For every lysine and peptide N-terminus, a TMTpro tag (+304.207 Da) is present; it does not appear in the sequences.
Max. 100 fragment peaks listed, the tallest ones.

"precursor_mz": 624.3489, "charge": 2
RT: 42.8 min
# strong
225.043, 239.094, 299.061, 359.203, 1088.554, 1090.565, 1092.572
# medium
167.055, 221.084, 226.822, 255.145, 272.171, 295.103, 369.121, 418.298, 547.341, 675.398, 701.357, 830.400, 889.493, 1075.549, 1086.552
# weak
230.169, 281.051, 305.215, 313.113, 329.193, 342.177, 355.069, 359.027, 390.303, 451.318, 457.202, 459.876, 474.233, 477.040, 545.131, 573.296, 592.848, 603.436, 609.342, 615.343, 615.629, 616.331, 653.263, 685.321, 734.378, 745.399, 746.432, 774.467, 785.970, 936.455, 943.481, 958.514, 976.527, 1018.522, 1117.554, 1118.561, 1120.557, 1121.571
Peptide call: IEQVDSPR 99%
Modified residues: only the fixed ones | Monoisotopic mass: 1246.6842 Da | Matched intensity: 31% | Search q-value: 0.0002 | Order not fixed by the main ion series: P7-R8
Interpreted peaks: 359.203: y3, 889.493: b5, 418.298: b1, 255.145: y2-NH3, 675.398: b3, 701.357: y6, 272.171: y2, 547.341: b2, 830.400: y7, 976.527: b6, 390.303: a1, 615.343: precursor-H2O²⁺, 342.177: y3-NH3, 305.215: tag ion, 774.467: b4, 573.296: y5, 474.233: y4, 958.514: b6-H2O, 457.202: y4-NH3

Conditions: Peptides were generated by digestion with trypsin. Instrument of acquisition: Orbitrap Fusion Lumos.